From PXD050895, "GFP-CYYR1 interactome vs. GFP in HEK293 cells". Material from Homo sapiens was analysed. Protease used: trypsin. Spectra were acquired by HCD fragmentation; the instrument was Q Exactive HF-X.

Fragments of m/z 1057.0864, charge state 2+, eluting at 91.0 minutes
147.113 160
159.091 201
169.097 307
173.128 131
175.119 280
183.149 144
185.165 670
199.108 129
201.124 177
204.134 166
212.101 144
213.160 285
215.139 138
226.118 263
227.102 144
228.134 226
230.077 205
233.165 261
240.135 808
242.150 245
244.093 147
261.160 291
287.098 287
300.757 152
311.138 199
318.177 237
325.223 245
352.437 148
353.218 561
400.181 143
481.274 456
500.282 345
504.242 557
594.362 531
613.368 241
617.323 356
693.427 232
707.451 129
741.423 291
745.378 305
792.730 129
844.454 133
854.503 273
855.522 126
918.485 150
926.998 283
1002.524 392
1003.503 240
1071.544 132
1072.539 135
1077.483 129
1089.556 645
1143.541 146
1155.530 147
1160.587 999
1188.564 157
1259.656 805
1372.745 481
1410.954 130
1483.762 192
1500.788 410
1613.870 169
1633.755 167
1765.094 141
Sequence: IFPAALQLVASGTVQLGENGK - almost certain, 99%
Modified residues: none; Formula: C95H157N25O29; Calculated mass: 2112.1579 Da; Precursor error: +0.2 ppm; Matched intensity: 74%; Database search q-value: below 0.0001; Taxon: Homo sapiens; Observed mass: 2112.158 Da
Peak identities:
147.113: y1
204.134: y2
318.177: y3
504.242: y5
617.323: y6
745.378: y7
844.454: y8
1002.524: y10
1089.556: y11
1160.587: y12
1259.656: y13
1372.745: y14
1500.788: y15
1613.870: y16
926.998: y19++
261.160: b2
500.282: b5
613.368: b6
741.423: b7
854.503: b8
1071.544: y11-H2O
1072.539: y11-NH3
1143.541: y12-NH3
1483.762: y15-NH3
918.485: y19-NH3++
233.165: a2
169.097: int PA
173.128: int TV-CO
185.165: int LV-CO
201.124: int TV
213.160: int LV
228.134: int VQ
240.135: int PAA
242.150: int LQ
244.093: int EN
353.218: int PAAL
481.274: int PAALQ
594.362: int PAALQL